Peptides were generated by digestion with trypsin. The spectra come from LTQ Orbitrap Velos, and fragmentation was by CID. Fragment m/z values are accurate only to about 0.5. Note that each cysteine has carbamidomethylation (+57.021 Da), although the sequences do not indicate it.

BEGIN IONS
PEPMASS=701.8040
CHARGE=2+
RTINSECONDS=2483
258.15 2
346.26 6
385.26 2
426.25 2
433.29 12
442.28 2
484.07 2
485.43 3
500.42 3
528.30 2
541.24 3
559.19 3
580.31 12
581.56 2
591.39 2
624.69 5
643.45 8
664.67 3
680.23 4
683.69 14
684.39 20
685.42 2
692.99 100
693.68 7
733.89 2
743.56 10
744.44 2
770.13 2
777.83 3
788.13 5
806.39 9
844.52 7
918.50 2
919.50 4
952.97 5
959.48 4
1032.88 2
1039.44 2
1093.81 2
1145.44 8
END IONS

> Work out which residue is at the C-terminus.
Arginine, R.

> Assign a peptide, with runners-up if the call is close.
QEWDTYFSNGR, probability 99%

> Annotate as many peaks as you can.
258.15 -> b2+; 346.26 -> y3+; 426.25 -> b3-H2O+; 433.29 -> y4+; 541.24 -> b4-H2O+; 559.19 -> b4+; 580.31 -> y5+; 692.99 -> precursor-H2O++; 743.56 -> y6+; 744.44 -> y6+ iso1; 806.39 -> b6-NH3+; 844.52 -> y7+; 959.48 -> y8+; 1039.44 -> b8-H2O+

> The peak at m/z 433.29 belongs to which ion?
mz=433.29; ion=y4+; description=the last 4 residues (SNGR), charge 1+

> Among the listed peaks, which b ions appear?
b2 and b4.

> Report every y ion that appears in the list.
y3, y4, y5, y6, y7 and y8.